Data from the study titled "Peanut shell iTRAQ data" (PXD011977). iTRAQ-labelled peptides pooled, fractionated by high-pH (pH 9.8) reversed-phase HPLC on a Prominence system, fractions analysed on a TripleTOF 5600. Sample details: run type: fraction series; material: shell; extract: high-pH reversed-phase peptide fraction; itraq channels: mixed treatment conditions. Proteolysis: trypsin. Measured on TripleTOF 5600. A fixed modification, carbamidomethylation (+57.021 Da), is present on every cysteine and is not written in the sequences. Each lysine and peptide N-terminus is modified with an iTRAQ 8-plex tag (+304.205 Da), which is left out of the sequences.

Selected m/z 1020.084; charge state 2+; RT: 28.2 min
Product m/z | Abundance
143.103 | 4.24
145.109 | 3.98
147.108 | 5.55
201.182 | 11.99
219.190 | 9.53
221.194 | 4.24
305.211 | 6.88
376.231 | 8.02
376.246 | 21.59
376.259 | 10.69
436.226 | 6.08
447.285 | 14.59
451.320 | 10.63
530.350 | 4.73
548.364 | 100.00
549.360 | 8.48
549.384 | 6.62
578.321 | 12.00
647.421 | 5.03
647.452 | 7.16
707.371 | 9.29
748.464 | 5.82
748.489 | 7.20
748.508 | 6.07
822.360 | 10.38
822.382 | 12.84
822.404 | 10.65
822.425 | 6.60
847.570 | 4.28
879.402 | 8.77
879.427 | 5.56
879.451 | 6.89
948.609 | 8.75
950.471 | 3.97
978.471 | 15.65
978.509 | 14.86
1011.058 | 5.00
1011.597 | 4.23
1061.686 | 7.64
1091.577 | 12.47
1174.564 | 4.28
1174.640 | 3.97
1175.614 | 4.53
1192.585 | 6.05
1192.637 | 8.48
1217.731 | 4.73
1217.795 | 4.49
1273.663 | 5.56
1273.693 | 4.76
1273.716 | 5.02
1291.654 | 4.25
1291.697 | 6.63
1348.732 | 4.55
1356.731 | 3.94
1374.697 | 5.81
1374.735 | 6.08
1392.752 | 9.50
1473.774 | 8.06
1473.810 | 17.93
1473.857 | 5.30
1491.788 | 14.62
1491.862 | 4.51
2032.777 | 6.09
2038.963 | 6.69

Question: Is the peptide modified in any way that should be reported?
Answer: No, none to report.

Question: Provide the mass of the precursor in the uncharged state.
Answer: (m/z − 1.00728) × 2 = 2038.153 Da.

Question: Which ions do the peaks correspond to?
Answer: 451.32 y1 | 548.36 y2 | 647.45 y3 | 748.49 y4 | 847.57 y5 | 948.61 y6 | 1061.69 y7 | 1217.80 y9 | 376.25 b1 | 447.29 b2 | 578.32 b3 | 707.37 b4 | 822.40 b5 | 879.43 b6 | 978.47 b7 | 1091.58 b8 | 1192.64 b9 | 1291.70 b10 | 1392.75 b11 | 1491.79 b12 | 1273.66 b10-H2O | 1374.74 b11-H2O | 1473.81 b12-H2O

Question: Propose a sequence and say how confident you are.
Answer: AAMEDGVLTVTVPK [0.99]

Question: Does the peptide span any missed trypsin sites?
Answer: Missed cleavages: none.

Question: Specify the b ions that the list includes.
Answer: b1, b2, b3, b4, b5, b6, b7, b8, b9, b10, b11 and b12.

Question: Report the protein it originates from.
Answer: SHSP domain-containing protein (Ahy_B07g087831, A0A444YD32), residues 135 to 148; it is shared, with other genes numbering 1.

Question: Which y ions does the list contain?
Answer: y1, y2, y3, y4, y5, y6, y7 and y9.